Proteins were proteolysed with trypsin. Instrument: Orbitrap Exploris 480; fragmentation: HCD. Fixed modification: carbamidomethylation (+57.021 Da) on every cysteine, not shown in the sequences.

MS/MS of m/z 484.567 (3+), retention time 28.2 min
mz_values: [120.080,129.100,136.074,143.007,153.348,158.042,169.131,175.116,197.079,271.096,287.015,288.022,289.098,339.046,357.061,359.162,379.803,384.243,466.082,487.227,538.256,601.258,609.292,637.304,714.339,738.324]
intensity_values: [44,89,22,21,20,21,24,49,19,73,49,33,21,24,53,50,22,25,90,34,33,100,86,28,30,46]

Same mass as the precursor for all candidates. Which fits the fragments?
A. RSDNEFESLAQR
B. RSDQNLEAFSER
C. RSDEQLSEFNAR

Answer B: RSDQNLEAFSER.

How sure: almost certain
Fragment annotation:
601.258 b5
609.292 y5
359.162 b3
175.116 y1
738.324 y6
120.080 imm. F
487.227 b4
538.256 y4
714.339 b6